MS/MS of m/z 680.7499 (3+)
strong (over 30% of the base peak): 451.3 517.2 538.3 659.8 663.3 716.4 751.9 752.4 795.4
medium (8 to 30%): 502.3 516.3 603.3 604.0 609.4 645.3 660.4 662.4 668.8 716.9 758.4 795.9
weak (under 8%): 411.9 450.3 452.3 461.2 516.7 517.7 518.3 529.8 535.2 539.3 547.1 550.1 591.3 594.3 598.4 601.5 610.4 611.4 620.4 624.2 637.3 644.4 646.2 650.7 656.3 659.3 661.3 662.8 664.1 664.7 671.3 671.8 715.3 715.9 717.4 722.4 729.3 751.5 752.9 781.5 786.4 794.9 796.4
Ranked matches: {"[TMTpro]-LQLVGTAAM[Oxidation]LLASK[TMTpro]": "fairly high"}
Modifications: a TMTpro tag on the N-terminus, oxidation on M9 and a TMTpro tag on K14 | Molecular formula: C79[13C]14H164N18[15N]4O25S | Monoisotopic mass: 2039.2310 Da | Explained intensity: 43% | Cleavages seen: 6 of 13 | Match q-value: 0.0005 | Observed mass: 2039.228 Da
Ions assigned:
* 451.3 = y1
* 538.3 = y2
* 609.4 = y3
* 722.4 = y4
* 758.4 = b4
* 603.3 = b9++
* 659.8 = b10++
* 716.4 = b11++
* 751.9 = b12++
* 795.4 = b13++
* 452.3 = y1 13C
* 539.3 = y2 13C
* 610.4 = y3 13C

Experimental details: The sample is from Homo sapiens. The sample: strain: Ramos; material: cells; extract: streptavidin enrichment of probe-labelled proteins (protein-directed ABPP); method: TMT multiplex, MS3, Orbitrap; multiplexed conditions: DMSO or competitors FWG-1A, FWG-1B, FWG-2A, FWG-2B (50 µM, 3 h) followed by alkyne probes FWG-3A, FWG-3B, FWG-4A, FWG-4B (10 µM, 1 h); fraction: 03. Digestion of the proteins employed trypsin. MS2 fragmentation method: CID. Fragment m/z values are accurate only to about 0.5.